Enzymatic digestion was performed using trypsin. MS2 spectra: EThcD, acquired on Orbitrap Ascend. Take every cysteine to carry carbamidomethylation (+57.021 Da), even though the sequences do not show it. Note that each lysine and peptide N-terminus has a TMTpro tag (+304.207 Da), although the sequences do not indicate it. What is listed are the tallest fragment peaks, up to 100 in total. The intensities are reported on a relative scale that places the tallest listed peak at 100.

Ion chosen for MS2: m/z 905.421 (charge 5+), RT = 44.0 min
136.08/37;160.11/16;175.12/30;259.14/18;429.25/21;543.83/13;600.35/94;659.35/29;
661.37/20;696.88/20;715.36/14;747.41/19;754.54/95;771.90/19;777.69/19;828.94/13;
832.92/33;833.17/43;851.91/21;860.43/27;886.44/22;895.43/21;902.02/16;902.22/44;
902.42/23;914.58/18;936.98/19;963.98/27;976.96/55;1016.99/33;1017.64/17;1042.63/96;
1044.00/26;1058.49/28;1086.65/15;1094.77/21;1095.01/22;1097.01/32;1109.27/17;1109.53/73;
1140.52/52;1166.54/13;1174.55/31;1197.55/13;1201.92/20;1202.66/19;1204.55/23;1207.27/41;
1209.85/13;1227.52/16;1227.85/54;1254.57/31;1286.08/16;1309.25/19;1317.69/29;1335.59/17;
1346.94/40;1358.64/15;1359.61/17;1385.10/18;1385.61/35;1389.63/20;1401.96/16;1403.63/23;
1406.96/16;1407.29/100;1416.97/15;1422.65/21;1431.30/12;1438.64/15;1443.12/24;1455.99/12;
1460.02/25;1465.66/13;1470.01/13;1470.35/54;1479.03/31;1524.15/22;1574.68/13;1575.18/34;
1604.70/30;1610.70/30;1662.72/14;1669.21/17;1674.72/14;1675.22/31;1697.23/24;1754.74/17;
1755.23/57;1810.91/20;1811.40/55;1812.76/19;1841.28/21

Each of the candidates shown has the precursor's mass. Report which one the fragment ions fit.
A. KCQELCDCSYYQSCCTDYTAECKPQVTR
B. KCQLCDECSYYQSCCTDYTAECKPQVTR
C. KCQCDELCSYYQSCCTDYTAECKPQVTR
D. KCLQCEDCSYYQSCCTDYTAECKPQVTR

Selected: C, KCQCDELCSYYQSCCTDYTAECKPQVTR. Looking at matched b, y, c and z ions, we get 31 for A, 31 for B, 35 for C and 30 for D.

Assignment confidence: almost certain
Peak assignments: y1 = 175.12, y5 = 600.35, y8(2+) = 661.37, y9(2+) = 696.88, y10(2+) = 747.41, y11(2+) = 828.94, y12(2+) = 886.44, y13(2+) = 936.98, y14(2+) = 1016.99, y15(2+) = 1097.01, y16(2+) = 1140.52, y17(2+) = 1204.55, y18(2+) = 1286.08, z19(2+) = 1359.61, b6(2+) = 715.36, b7(2+) = 771.90, b8(2+) = 851.91, b9(2+) = 895.43, b10(2+) = 976.96, b11(2+) = 1058.49, c1 = 754.54, c2 = 914.58, c3 = 1042.63, c4 = 1202.66, c5 = 1317.69, c5(2+) = 659.35, c8(2+) = 860.43, c13(2+) = 1174.55, c14(2+) = 1254.57, c16(2+) = 1385.10, c18(2+) = 1524.15, c19(2+) = 1574.68, c21(2+) = 1674.72, c22(2+) = 1754.74, c27(3+) = 1455.99, y2-17 = 259.14, z6+1 = 1017.64, precursor-17(5+) = 902.02, imm. Y = 136.08, precursor-17(5+)+i = 902.22, precursor-17(5+)+2i = 902.42, c16(2+)+i = 1385.61, c19(2+)+i = 1575.18, c21(2+)+i = 1675.22, c22(2+)+i = 1755.23